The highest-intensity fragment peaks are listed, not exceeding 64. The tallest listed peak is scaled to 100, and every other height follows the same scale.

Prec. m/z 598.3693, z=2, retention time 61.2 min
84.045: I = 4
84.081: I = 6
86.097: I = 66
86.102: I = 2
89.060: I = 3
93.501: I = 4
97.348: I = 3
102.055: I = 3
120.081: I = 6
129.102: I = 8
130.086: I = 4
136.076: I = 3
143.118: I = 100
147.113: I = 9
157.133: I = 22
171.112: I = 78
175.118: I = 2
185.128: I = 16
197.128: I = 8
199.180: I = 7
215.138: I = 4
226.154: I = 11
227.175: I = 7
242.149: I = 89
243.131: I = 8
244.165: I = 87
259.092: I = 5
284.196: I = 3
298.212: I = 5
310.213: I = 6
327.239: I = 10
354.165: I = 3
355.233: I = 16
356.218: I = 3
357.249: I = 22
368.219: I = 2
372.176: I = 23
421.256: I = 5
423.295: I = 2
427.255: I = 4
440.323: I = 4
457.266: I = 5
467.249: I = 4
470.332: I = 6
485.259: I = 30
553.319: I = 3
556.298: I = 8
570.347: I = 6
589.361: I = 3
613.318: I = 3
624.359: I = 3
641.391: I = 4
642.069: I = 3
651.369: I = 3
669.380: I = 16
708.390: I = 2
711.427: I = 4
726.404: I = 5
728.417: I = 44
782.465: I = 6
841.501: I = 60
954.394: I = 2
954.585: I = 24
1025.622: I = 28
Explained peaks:
| m/z | ion |
|---|---|
| 147.113 | y1 +K |
| 244.165 | y2 +P |
| 357.249 | y3 +L |
| 470.332 | y4 +L |
| 728.417 | y6 +EE |
| 841.501 | y7 +L |
| 421.256 | y7^2 |
| 954.585 | y8 +L |
| 1025.622 | y9 +A |
| 171.112 | b2 +GI |
| 242.149 | b3 +A |
| 355.233 | b4 +L |
| 726.404 | b7 +LEE |
| 129.102 | y1-H2O |
| 130.086 | y1-NH3 |
| 226.154 | y2-H2O |
| 708.390 | b7-H2O |
| 143.118 | a2 |
| 327.239 | a4 |
| 589.361 | precursor-H2O^2 |
| 157.133 | int. IA-CO |
| 185.128 | int. IA |
| 199.180 | int. LL-CO |
| 215.138 | int. LE-CO |
| 227.175 | int. LL |
| 243.131 | int. LE |
| 259.092 | int. EE |
| 298.212 | int. IAL |
| 354.165 | int. LEE-H2O |
| 356.218 | int. LLE |
| 372.176 | int. LEE |
| 427.255 | int. ALLE |
| 485.259 | int. LLEE |
| 84.045 | imm E-H2O |
| 84.081 | imm K-NH3 |
| 86.097 | imm L/I |
| 102.055 | imm E |
Matches:
- GIALLEELLPK (confidence 99%)
Modifications: none | Calculated mass: 1194.7224 Da | Precursor mass error: +1.4 ppm | Backbone bonds with an ion: 8 of 10 | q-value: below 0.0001 | Protein: Mitochondrial fission 1 protein (FIS1, A0A8I3MWT1) | Location: 97-107 | Organism: Canis lupus | Stretches of unproven order: G1-I2

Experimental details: The material is from Canis lupus lupus. Sample conditions: material: periodontal ligament stem cells. The peptides come from proteins digested with trypsin. Acquired on Q Exactive.